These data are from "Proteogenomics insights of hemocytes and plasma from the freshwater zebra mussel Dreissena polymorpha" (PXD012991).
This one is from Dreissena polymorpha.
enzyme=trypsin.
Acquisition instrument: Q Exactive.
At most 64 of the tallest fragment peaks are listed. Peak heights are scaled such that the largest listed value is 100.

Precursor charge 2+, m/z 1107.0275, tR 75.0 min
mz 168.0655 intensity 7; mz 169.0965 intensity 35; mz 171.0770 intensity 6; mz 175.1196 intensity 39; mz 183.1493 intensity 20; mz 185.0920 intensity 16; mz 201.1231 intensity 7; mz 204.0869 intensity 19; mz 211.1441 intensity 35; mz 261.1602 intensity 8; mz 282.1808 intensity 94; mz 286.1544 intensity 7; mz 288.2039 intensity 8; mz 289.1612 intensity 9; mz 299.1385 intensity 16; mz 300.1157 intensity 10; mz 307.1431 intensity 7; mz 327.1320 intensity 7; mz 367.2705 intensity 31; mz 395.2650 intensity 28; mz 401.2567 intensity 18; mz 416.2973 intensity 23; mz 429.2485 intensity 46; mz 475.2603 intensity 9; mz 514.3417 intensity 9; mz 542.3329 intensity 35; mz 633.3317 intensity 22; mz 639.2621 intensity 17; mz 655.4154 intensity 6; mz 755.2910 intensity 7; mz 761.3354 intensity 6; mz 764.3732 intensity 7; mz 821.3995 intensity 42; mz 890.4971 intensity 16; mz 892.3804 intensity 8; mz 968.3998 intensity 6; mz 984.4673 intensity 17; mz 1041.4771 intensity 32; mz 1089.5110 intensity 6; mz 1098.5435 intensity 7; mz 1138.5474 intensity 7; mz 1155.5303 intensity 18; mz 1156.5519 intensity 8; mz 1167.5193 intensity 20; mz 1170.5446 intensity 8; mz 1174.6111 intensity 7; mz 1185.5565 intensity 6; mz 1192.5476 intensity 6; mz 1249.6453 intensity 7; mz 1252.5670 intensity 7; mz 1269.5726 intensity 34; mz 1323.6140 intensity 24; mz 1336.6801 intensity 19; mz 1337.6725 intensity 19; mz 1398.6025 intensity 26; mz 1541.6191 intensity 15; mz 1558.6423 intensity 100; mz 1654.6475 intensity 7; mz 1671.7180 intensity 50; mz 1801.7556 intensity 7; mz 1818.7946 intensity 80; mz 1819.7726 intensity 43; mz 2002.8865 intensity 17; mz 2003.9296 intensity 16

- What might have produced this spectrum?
  LPAIFIC[Carbamidomethyl]ENNGYGMGTSVNR
P(correct): 99%

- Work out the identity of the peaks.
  [(169.0965, "int(PA)"), (175.1196, "y1"), (183.1493, "a2"), (211.1441, "b2"), (261.1602, "int(IF)"), (282.1808, "b3"), (289.1612, "y2"), (367.2705, "a4"), (395.2650, "b4"), (429.2485, "int(PAIF)"), (475.2603, "y4"), (514.3417, "a5"), (542.3329, "b5"), (633.3317, "y6"), (655.4154, "b6"), (764.3732, "y7"), (821.3995, "y8"), (984.4673, "y9"), (1041.4771, "y10"), (1155.5303, "y11"), (1269.5726, "y12"), (1398.6025, "y13"), (1541.6191, "y14-NH3"), (1558.6423, "y14"), (1671.7180, "y15"), (1801.7556, "y16-NH3"), (1818.7946, "y16"), (2002.8865, "y18")]

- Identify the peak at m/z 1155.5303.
  That peak, m/z 1155.5303, is y11: the last 11 residues (NGYGMGTSVNR), charge 1+.

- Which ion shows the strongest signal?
  The ion y14 gives the peak at m/z 1558.6423; it corresponds to the last 14 residues (CENNGYGMGTSVNR), charge 1+.